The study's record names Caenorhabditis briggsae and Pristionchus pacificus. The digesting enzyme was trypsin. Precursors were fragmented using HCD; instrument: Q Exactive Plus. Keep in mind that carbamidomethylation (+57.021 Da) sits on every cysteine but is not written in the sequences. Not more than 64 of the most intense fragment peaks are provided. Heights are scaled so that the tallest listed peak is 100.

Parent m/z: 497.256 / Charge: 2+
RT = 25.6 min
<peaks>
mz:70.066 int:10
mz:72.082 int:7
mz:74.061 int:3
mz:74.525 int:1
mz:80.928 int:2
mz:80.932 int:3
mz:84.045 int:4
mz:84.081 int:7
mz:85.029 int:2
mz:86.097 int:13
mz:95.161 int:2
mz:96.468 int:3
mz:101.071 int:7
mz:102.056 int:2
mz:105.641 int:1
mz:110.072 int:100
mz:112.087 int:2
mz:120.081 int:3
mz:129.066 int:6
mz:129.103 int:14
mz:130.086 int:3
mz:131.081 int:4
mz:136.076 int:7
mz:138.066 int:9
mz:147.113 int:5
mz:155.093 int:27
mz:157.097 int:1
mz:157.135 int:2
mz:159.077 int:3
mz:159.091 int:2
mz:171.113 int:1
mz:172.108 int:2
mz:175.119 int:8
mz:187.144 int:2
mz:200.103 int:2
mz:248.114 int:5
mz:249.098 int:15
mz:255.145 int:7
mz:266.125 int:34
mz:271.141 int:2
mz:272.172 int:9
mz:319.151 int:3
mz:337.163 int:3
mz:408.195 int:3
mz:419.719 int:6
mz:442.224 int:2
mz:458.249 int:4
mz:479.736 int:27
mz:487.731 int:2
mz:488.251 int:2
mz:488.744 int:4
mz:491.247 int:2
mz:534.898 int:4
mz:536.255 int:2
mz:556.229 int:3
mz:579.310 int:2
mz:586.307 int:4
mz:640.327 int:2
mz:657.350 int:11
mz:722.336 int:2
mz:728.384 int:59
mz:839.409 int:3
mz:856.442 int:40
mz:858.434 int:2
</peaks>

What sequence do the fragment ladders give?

Since the precursor at m/z 497.256 has charge 2+, its neutral mass is 992.497 Da.

y series, C-terminal end first, starting from the mass of water plus a proton (19.018):
y1 175.119: +156.101 = R
y2 272.172: +97.053 = P
y3 458.249: +186.077 = W
y4 586.307: +128.058 = Q
y5 657.350: +71.043 = A
y6 728.384: +71.034 = A
y7 856.442: +128.058 = Q
The gap from the last y ion to the whole peptide (MH+) is 137.06, which corresponds to H

b series, read from the N-terminus, starting from a proton (1.007):
b2 266.125: +265.118 = possibly H + Q (order not shown)
b3 337.163: +71.038 = A
b4 408.195: +71.032 = A
b5 536.255: +128.060 = Q
b6 722.336: +186.081 = W
The whole peptide (MH+ - H2O) lies 253.16 above the last b ion, matching possibly P + R (order not shown)

The spectrum matches HQAAQWPR, whose calculated mass is 992.494 Da.

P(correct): 99%
Ion assignments:
y1	175.119
y2	272.172
y3	458.249
y4	586.307
y5	657.350
y6	728.384
y7	856.442
b2	266.125
b3	337.163
b4	408.195
b5	536.255
b6	722.336
y2-NH3	255.145
y5-NH3	640.327
y7-NH3	839.409
b2-H2O	248.114
b2-NH3	249.098
b3-H2O	319.151
precursor-H2O^2+	488.251
precursor-NH3^2+	488.744
internal QA-CO	172.108
internal QA	200.103
internal QAA	271.141
Imm-P	70.066
Imm-Q-NH3	84.045
Imm-Q	101.071
Imm-H	110.072
Imm-R-NH3	112.087
Imm-W	159.091